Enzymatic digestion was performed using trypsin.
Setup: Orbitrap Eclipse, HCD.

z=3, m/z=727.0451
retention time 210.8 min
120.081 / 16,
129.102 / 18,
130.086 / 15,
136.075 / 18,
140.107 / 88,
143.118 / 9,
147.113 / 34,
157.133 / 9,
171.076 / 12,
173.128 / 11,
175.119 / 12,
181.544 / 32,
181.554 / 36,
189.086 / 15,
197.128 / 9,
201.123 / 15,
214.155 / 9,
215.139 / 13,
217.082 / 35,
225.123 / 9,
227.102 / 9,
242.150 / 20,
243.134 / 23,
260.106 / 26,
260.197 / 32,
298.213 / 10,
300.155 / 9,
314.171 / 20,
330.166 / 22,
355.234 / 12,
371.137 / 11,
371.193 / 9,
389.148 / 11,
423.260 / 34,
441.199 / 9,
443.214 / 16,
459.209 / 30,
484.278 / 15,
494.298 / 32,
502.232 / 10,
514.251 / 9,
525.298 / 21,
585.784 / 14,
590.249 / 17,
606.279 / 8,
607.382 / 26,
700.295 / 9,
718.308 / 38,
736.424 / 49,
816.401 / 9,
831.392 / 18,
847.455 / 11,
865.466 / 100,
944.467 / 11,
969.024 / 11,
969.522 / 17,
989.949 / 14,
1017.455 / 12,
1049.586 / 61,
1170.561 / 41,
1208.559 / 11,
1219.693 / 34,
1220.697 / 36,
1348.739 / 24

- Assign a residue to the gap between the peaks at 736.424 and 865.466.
  Subtraction gives 129.042, which matches the residue mass of glutamate (E) (129.043).

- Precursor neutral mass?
  2178.113 Da [(m/z − 1.00728) × 3].

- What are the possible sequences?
  TDLEMQIEGLK[Propionyl]EELAYLK (0.90)

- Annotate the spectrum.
  y1-H2O 129.102; y1-NH3 130.086; imm. Y 136.075; y1 147.113; a2 189.086; int(QI-CO) 214.155; int(LE-CO) 215.139; b2 217.082; int(LE-H2O) 225.123; int(QI) 242.150; int(LE) 243.134; int(MQ) 260.106; y2 260.197; int(LK[Propionyl]) 298.213; int(IEG) 300.155; int(K[Propionyl]E) 314.171; b3 330.166; int(GLK[Propionyl]) 355.234; int(EMQ-H2O) 371.137; int(QIE) 371.193; int(EMQ) 389.148; y3 423.260; b4-H2O 441.199; int(K[Propionyl]EE) 443.214; b4 459.209; int(EGLK[Propionyl]) 484.278; y4 494.298; int(LEMQ) 502.232; y8++ 525.298; b5 590.249; y5 607.382; b6-H2O 700.295; b6 718.308; y6 736.424; b7 831.392; y7-H2O 847.455; y7 865.466; b9 1017.455; y8 1049.586; y10 1219.693; y10 isotope 1220.697; y11 1348.739

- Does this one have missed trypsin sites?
  Zero missed sites.

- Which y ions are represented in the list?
  y1, y2, y3, y4, y5, y6, y7, y8, y10 and y11.

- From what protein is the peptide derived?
  Keratin, type I cytoskeletal 19 (KRT19, P08727, Homo sapiens), residues 198 to 215.

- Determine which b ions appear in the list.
  b2, b3, b4, b5, b6, b7 and b9.